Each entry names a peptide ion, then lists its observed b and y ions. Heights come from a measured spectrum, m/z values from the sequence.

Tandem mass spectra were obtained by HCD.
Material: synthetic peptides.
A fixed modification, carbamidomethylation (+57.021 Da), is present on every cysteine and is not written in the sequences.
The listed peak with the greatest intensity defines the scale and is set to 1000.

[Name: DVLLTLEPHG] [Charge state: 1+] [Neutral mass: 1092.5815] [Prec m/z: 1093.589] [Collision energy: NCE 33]
#m/z	height	assignment
213.10	410	y(2)
215.10	174	b(2)
310.15	1000	y(3)
328.19	338	b(3)
439.19	85	y(4)
441.27	101	b(4)
542.32	119	b(5)
552.28	39	y(5)
653.33	53	y(6)

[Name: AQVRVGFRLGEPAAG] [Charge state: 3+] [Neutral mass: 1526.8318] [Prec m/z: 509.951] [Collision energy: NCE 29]
#m/z	height	assignment
147.08	156	y(2)
200.10	8	b(2)
218.11	3	y(3)
299.17	1	b(3)
315.17	12	y(4)
455.27	4	b(4)
457.77	5	b(8)^2
542.82	10	b(10)^2
607.34	618	b(11)^2
655.87	60	b(12)^2
664.88	14	y(13)^2
691.39	1000	b(13)^2
726.91	80	b(14)^2
758.43	2	b(7)

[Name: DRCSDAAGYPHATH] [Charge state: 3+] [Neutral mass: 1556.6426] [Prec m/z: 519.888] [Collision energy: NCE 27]
#m/z	height	assignment
156.08	161	y(1)
233.11	55	y(4)^2
257.12	44	y(2)
281.64	864	y(5)^2
317.62	38	b(5)^2
328.16	117	y(3)
353.13	82	b(6)^2
363.17	82	y(6)^2
388.65	97	b(7)^2
391.68	118	y(7)^2
417.16	147	b(8)^2
427.20	96	y(8)^2
462.72	60	y(9)^2
465.22	136	y(4)
498.70	47	b(9)^2
547.22	9	b(10)^2
562.27	1000	y(5)
615.75	35	b(11)^2
634.22	171	b(5)
651.27	35	b(12)^2
701.79	83	b(13)^2
705.26	271	b(6)
725.34	40	y(6)
776.30	134	b(7)
782.36	206	y(7)
833.32	678	b(8)
853.40	42	y(8)
996.38	248	b(9)

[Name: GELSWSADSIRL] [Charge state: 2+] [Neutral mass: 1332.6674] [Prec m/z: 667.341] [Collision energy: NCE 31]
#m/z	height	assignment
132.10	6	y(1)
187.07	289	b(2)
288.20	70	y(2)
300.16	136	b(3)
387.19	103	b(4)
401.29	33	y(3)
474.25	31	y(8)^2
488.32	193	y(4)
517.77	10	y(9)^2
573.27	14	b(5)
603.35	175	y(5)
660.30	8	b(6)
674.38	302	y(6)
761.42	1000	y(7)
947.49	583	y(8)
1034.53	625	y(9)
1147.61	90	y(10)

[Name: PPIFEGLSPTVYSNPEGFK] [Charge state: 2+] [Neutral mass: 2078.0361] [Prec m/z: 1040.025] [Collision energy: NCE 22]
#m/z	height	assignment
147.11	1	y(1)
294.18	1	y(2)
308.20	3	b(3)
351.20	5	y(3)
455.27	2	b(4)
577.30	9	y(5)
584.31	6	b(5)
641.33	2	b(6)
691.34	2	y(6)
754.41	8	b(7)
778.37	2	y(7)
841.45	11	b(8)
941.44	6	y(8)
942.97	1	y(17)^2
991.50	4	y(18)^2
1040.50	1000	y(9)
1138.61	5	b(11)
1238.61	13	y(11)
1301.68	1	b(12)
1325.64	9	y(12)
1388.71	1	b(13)
1438.72	2	y(13)
1495.74	6	y(14)
1502.75	5	b(14)
1624.79	2	y(15)
1728.85	2	b(16)
1771.85	2	y(16)
1884.94	1	y(17)
1932.94	1	b(18)

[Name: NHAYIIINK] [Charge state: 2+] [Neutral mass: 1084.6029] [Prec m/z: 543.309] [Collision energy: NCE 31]
#m/z	height	assignment
147.11	257	y(1)
244.17	8	y(4)^2
252.11	1000	b(2)
261.16	636	y(2)
323.15	415	b(3)
356.69	13	b(6)^2
374.24	276	y(3)
413.23	8	b(7)^2
486.21	248	b(4)
486.29	304	y(8)^2
487.32	135	y(4)
599.29	409	b(5)
600.41	91	y(5)
712.38	365	b(6)
763.47	232	y(6)
825.46	107	b(7)
834.51	366	y(7)
939.50	26	b(8)

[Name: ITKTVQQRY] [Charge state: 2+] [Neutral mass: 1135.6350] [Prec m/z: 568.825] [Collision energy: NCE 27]
#m/z	height	assignment
215.14	323	b(2)
338.18	603	y(2)
444.28	285	b(4)
461.76	928	y(7)^2
512.28	1000	y(8)^2
594.30	444	y(4)
693.37	286	y(5)
794.42	994	y(6)
922.51	551	y(7)

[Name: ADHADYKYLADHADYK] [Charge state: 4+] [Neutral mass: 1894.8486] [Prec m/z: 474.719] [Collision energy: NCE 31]
#m/z	height	assignment
147.11	381	y(1)
187.07	59	b(2)
255.60	14	b(5)^2
310.18	1000	y(2)
317.15	94	y(5)^2
324.13	661	b(3)
365.84	23	y(9)^3
374.67	50	y(6)^2
395.17	146	b(4)
401.18	45	b(7)^2
408.54	34	y(10)^3
410.19	144	y(7)^2
425.20	65	y(3)
462.89	359	y(11)^3
466.73	220	y(8)^2
467.55	127	b(12)^3
482.71	51	b(8)^2
496.24	171	y(4)
510.19	990	b(5)
524.92	31	y(13)^3
529.57	150	b(14)^3
539.25	233	b(9)^2
548.26	293	y(9)^2
570.60	45	y(14)^3
608.94	35	y(15)^3
612.31	98	y(10)^2
632.29	110	b(11)^2
633.30	122	y(5)
673.26	189	b(6)
700.82	96	b(12)^2
748.33	70	y(6)
801.35	68	b(7)
819.36	216	y(7)
932.45	51	y(8)
1077.50	27	b(9)

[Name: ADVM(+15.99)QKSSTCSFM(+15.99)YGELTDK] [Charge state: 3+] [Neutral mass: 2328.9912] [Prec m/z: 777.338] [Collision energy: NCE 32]
#m/z	height	assignment
147.11	243	y(1)
187.07	254	b(2)
262.14	294	y(2)
286.14	307	b(3)
363.19	513	y(3)
433.18	200	b(4)
476.27	347	y(4)
560.26	88	y(9)^2
561.23	104	b(5)
605.31	164	y(5)
662.34	702	y(6)
776.36	102	b(7)
825.40	1000	y(7)
964.44	119	b(9)
972.43	489	y(8)
1119.50	208	y(9)
1206.53	164	y(10)

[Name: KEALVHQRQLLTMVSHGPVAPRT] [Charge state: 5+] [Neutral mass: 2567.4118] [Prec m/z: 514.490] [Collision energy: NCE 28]
#m/z	height	assignment
120.07	916	y(1)
271.17	170	b(5)^2
320.69	377	y(6)^2
373.22	226	y(3)
401.90	316	b(10)^3
417.73	235	y(8)^2
418.22	87	y(12)^3
439.60	372	b(11)^3
442.27	297	b(4)
444.26	440	y(4)
461.25	228	y(9)^2
473.28	145	b(12)^3
543.32	218	y(5)
545.81	106	b(9)^2
576.30	613	y(11)^2
602.35	514	b(10)^2
624.68	96	b(16)^3
626.83	1000	y(12)^2
631.02	503	y(17)^3
640.38	421	y(6)
643.69	326	b(17)^3
658.89	183	b(11)^2
676.70	269	y(18)^3
683.37	140	y(13)^2
697.40	503	y(7)
709.42	174	b(12)^2
867.99	120	b(15)^2

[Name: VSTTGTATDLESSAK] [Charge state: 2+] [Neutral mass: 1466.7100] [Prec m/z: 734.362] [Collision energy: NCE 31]
#m/z	height	assignment
147.11	110	y(1)
187.11	296	b(2)
218.15	59	y(2)
288.16	31	b(3)
305.18	93	y(3)
389.20	38	b(4)
392.21	306	y(4)
521.26	182	y(5)
547.27	16	b(6)
590.79	63	y(12)^2
618.31	17	b(7)
634.34	214	y(6)
641.31	49	y(13)^2
684.83	20	y(14)^2
749.37	275	y(7)
850.42	643	y(8)
921.45	656	y(9)
1022.50	468	y(10)
1079.52	1000	y(11)
1163.54	32	b(12)
1180.57	479	y(12)
1281.62	183	y(13)
1368.65	106	y(14)

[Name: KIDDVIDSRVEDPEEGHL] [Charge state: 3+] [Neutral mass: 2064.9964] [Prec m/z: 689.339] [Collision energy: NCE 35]
#m/z	height	assignment
132.10	52	y(1)
242.19	214	b(2)
269.16	1000	y(2)
326.18	550	y(3)
357.21	191	b(3)
455.22	457	y(4)
472.24	266	b(4)
571.31	128	b(5)
571.31	128	b(10)^2
634.30	575	y(11)^2
681.32	926	y(6)
691.81	73	y(12)^2
693.35	332	b(12)^2
741.88	50	b(13)^2
748.35	86	y(13)^2
796.35	66	y(7)
797.89	162	y(14)^2
799.42	244	b(7)
806.40	94	b(14)^2
855.40	88	y(15)^2
870.92	56	b(15)^2
899.43	99	b(16)^2
912.92	258	y(16)^2
969.46	148	y(17)^2
1024.46	45	y(9)
1267.59	49	y(11)
1385.69	73	b(12)

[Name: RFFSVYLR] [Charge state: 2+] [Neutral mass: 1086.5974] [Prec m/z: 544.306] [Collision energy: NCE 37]
#m/z	height	assignment
175.12	1000	y(1)
269.64	3	b(4)^2
288.20	61	y(2)
304.18	31	b(2)
400.71	3	b(6)^2
451.27	62	y(3)
457.25	3	b(7)^2
538.28	144	b(4)
550.33	67	y(4)
637.35	627	b(5)
784.44	381	y(6)
800.41	476	b(6)
913.49	147	b(7)
931.50	434	y(7)